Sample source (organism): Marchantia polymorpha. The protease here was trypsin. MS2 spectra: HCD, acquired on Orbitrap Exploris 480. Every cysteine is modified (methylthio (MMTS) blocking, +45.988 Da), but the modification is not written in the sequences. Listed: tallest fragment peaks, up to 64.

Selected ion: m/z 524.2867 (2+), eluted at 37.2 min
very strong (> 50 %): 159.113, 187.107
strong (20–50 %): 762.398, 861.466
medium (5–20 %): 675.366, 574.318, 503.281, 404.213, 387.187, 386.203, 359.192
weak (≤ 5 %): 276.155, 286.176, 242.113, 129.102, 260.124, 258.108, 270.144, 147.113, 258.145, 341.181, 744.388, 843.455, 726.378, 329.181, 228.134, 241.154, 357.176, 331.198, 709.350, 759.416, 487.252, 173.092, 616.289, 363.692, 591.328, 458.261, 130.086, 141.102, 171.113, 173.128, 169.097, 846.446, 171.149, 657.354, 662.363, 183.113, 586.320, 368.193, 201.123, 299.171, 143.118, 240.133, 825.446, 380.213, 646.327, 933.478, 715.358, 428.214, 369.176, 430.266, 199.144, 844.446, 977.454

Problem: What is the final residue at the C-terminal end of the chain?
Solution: Lysine [K].

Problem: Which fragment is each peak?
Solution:
m/z 129.102: y1-H2O
m/z 130.086: y1-NH3
m/z 143.118: internal AV-CO
m/z 147.113: y1
m/z 159.113: a2
m/z 169.097: b2-H2O
m/z 171.113: internal AV
m/z 171.149: internal VV-CO
m/z 173.092: internal TA
m/z 187.107: b2
m/z 199.144: internal VV
m/z 228.134: internal VQ
m/z 242.113: internal STA-H2O
m/z 258.108: internal QE
m/z 258.145: y2-H2O
m/z 260.124: internal STA
m/z 276.155: y2
m/z 286.176: b3
m/z 299.171: internal AVQ
m/z 329.181: y6-H2O++
m/z 357.176: internal VQE
m/z 359.192: internal VSTA
m/z 386.203: y3-H2O
m/z 387.187: y3-NH3
m/z 404.213: y3
m/z 428.214: internal AVQE
m/z 503.281: y4
m/z 574.318: y5
m/z 657.354: y6-H2O
m/z 675.366: y6
m/z 744.388: y7-H2O
m/z 762.398: y7
m/z 843.455: y8-H2O
m/z 844.446: y8-NH3
m/z 861.466: y8

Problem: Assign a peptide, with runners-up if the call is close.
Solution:
1. SVVSTAVQEK - very high, 99%

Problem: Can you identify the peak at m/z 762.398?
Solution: m/z 762.398 represents y7, namely the last 7 residues (STAVQEK), charge 1+.

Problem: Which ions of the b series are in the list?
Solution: b2 and b3.

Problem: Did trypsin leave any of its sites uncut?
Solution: There are none.

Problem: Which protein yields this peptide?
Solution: Nuclear pore complex protein NUP1 (Mp_3g05990, A0AAF6AXW0), residues 492 to 501; the same sequence is also encoded elsewhere (other genes: 1).